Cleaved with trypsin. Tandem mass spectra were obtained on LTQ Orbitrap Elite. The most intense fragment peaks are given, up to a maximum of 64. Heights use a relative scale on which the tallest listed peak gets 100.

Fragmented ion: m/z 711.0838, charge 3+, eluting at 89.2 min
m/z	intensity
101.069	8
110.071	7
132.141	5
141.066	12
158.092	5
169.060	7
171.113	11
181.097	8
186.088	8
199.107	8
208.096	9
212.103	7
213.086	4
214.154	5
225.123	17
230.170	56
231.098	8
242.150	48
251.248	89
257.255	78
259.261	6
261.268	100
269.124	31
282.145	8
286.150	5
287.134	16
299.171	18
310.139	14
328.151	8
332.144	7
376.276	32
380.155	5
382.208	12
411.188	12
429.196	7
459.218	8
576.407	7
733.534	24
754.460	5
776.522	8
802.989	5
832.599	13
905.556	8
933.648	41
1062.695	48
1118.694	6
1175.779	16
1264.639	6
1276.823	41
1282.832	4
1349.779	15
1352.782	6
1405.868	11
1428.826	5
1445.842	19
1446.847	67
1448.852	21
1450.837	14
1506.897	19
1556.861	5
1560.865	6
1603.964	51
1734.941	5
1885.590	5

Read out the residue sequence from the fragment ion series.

The 3+ precursor ion, m/z 711.0838, has neutral mass 2130.230 Da.

y ladder from the C-terminus, baseline water + proton = 19.018:
y1 376.276: +357.258 = K(+229.16)
y2 733.534: +357.258 = K(+229.16)
y3 832.599: +99.065 = V
y4 933.648: +101.049 = T
y5 1062.695: +129.047 = E
y6 1175.779: +113.084 = L/I
y7 1276.823: +101.044 = T
y8 1405.868: +129.045 = E
y10 1603.964: +198.096 = possibly P + T (order not shown)
From: last y ion; to: whole peptide (MH+); difference: 527.27 = an unassigned stretch

With a proton (1.007) as the starting point, the b ladder from the N-terminus reads:
b2 242.150: +241.143 = possibly L/I + Q (order not shown)
b3 299.171: +57.021 = G

Across the two ladders, b 299.171 to the complement of y 1603.964: 229.11 = possibly Q + T (order not shown)

Combined: {241.143}G{229.11}{198.096}ETLETVK[TMT6plex]K[TMT6plex]. These steps give only the mass of each gap. I and L are not distinguished.

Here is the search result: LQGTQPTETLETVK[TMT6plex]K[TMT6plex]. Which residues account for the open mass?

The gap of 241.143 is LQ, calculated 241.143.
The gap of 229.11 is TQ, calculated 229.106.
The gap of 198.096 is PT, calculated 198.100.
The whole peptide comes to 2130.230 Da, against 2130.230 measured.

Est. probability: 99%
Explained peaks:
- 376.28: y(1)
- 733.53: y(2)
- 832.60: y(3)
- 933.65: y(4)
- 1062.70: y(5)
- 1175.78: y(6)
- 1276.82: y(7)
- 1405.87: y(8)
- 1603.96: y(10)
- 242.15: b(2)
- 299.17: b(3)
- 225.12: b(2)-NH3
- 282.15: b(3)-NH3
- 382.21: b(4)-H2O
- 214.15: a(2)
- 269.12: int(QGT-H2O)
- 287.13: int(QGT)
- 310.14: int(PTE-H2O)
- 328.15: int(PTE)
- 332.14: int(TET)
- 429.20: int(PTET)
- 101.07: imm(Q)
- 230.17: tag ion